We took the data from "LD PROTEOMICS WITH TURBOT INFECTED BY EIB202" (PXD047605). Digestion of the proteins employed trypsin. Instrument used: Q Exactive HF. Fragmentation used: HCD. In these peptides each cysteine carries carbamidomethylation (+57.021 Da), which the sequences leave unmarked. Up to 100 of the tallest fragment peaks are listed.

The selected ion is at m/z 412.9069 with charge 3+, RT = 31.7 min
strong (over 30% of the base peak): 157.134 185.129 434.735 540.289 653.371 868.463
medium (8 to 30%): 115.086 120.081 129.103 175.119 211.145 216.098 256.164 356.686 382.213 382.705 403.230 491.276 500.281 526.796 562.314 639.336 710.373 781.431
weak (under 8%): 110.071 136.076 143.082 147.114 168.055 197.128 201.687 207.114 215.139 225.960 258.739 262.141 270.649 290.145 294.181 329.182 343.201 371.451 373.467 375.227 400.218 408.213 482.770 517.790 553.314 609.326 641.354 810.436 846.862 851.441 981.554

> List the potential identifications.
IAALSQIHLDR (0.99)

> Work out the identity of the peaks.
  175.12 y1
  290.15 y2
  403.23 y3
  540.29 y4
  270.65 y4^2
  653.37 y5
  781.43 y6
  868.46 y7
  434.74 y7^2
  981.55 y8
  491.28 y8^2
  526.80 y9^2
  562.31 y10^2
  185.13 b2
  256.16 b3
  382.21 y6-H2O^2
  382.71 y6-NH3^2
  851.44 y7-NH3
  517.79 y9-H2O^2
  553.31 y10-H2O^2
  157.13 a2
  115.09 int AA-CO
  143.08 int AA
  216.10 int SQ
  329.18 int LSQ
  400.22 int ALSQ
  110.07 immonium H

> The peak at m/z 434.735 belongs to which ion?
The m/z 434.735 peak is y7^2, meaning the last 7 residues (SQIHLDR), charge 2+.

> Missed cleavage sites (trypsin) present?
None present.

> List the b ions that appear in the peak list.
b2 and b3.

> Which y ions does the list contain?
y1, y2, y3, y4, y5, y6, y7, y8, y9 and y10.